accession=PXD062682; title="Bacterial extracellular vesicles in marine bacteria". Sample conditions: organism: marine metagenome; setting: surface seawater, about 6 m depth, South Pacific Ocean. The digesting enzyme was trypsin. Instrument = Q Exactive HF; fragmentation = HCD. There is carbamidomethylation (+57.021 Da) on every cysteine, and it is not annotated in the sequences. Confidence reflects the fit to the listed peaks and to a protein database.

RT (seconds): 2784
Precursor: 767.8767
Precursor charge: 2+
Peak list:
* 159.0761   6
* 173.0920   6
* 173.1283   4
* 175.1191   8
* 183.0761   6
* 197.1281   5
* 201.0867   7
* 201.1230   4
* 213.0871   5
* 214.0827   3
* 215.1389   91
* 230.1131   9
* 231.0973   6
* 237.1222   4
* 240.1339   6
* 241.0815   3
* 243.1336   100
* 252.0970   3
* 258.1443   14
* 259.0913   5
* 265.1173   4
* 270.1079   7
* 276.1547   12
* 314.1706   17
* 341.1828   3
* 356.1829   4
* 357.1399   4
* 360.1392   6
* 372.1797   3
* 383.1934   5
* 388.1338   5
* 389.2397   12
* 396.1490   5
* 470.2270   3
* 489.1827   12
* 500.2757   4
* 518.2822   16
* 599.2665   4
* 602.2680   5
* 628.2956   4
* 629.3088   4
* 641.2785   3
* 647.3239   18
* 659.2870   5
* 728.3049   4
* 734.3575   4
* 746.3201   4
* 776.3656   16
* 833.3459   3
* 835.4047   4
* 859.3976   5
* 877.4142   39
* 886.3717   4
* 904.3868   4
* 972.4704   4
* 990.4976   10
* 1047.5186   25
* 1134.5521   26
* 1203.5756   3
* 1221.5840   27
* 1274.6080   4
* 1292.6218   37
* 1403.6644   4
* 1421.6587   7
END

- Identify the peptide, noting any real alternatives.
  IEASSGLTEEEIEK (99%)

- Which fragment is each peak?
  y2 at 276.1547, y3 at 389.2397, y4 at 518.2822, y5 at 647.3239, y6 at 776.3656, y7 at 877.4142, y8 at 990.4976, y9 at 1047.5186, y10 at 1134.5521, y11 at 1221.5840, y12 at 1292.6218, y13 at 1421.6587, b2 at 243.1336, b3 at 314.1706, y2-H2O at 258.1443, y4-H2O at 500.2757, y5-H2O at 629.3088, y7-H2O at 859.3976, y11-H2O at 1203.5756, y12-H2O at 1274.6080, y13-H2O at 1403.6644, b4-H2O at 383.1934, b5-H2O at 470.2270, a2 at 215.1389, internal AS at 159.0761, internal EA-CO at 173.0920, internal EA-H2O at 183.0761, internal EA at 201.0867, internal TE-H2O at 213.0871, internal TE at 231.0973, internal EE-H2O at 241.0815, internal EE at 259.0913, internal TEE at 360.1392, internal EEE at 388.1338, internal TEEE at 489.1827